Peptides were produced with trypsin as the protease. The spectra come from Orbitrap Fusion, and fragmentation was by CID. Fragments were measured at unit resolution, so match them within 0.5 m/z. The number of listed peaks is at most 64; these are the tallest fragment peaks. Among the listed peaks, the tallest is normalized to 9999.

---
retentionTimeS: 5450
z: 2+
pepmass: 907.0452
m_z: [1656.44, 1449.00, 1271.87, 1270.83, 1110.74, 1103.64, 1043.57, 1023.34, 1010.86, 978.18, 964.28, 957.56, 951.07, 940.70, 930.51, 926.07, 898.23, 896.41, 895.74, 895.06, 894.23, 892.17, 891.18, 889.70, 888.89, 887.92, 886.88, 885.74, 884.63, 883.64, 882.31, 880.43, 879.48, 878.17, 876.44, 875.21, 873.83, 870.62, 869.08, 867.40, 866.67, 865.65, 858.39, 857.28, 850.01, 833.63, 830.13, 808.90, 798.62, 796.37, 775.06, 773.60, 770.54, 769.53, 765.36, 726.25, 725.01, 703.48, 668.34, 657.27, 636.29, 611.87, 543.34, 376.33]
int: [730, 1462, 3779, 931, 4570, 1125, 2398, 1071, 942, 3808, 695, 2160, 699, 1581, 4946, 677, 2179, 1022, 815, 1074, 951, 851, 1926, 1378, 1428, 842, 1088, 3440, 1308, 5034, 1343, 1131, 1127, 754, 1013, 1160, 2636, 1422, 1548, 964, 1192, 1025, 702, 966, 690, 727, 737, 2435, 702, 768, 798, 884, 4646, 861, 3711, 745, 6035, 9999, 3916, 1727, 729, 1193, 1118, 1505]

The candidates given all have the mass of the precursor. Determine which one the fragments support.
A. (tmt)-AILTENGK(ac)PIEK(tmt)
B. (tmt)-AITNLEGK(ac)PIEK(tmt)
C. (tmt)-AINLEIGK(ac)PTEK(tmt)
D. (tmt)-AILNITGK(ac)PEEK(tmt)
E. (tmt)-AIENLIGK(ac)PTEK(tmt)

Option E, (tmt)-AIENLIGK(ac)PTEK(tmt).

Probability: 0.99
Explained peaks: y1 (376.33) | y4 (703.48) | y6 (930.51) | y7 (1043.57) | y9 (1270.83) | y9++ (636.29) | b3 (543.34) | b4 (657.27) | b5 (770.54) | b6 (883.64) | b7 (940.70) | b8 (1110.74) | b6-H2O (865.65) | b6-NH3 (866.67) | prec-H2O++ (898.23) | b6 isotope (884.63)